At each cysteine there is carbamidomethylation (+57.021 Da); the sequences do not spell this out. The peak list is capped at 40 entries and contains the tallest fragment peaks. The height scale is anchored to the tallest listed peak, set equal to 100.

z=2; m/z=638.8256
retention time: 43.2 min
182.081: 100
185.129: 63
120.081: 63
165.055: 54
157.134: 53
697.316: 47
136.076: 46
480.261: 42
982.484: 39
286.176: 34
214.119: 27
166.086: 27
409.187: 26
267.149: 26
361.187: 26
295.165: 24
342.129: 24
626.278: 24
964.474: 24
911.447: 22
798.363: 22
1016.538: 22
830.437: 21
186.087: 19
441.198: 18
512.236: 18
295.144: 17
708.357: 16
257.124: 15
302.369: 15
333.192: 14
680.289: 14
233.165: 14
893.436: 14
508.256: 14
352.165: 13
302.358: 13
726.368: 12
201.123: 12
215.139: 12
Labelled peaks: 182.081: y_1 +Y, 295.165: y_2 +I, 185.129: b_2 +AL, 286.176: b_3 +T, 726.368: b_7, 911.447: b_9 +AN, 982.484: b_10 +A, 708.357: b_7-H2O, 893.436: b_9-H2O, 964.474: b_10-H2O, 157.134: a_2, 186.087: int AN, 215.139: int LT, 257.124: int ANA, 342.129: int PED, 441.198: int PEDV, 512.236: int PEDVA, 626.278: int PEDVAN, 136.076: imm Y
Ranking:
1. ALTPEDVANAIY	firm, 99%
Modified residues: none; Calculated mass: 1275.6347 Da; Precursor mass error: +1.5 ppm; Bonds covered: 6 of 11; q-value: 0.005; Cleavage: one end was not made by the enzyme; Order not shown by the fragments: A1-L2, P4-V7, A8-N9

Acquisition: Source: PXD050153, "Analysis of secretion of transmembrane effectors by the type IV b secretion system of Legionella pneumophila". Organism(s): Legionella pneumophila. Proteolysis: trypsin. For these measurements the instrument was Q Exactive and fragmentation was done by HCD.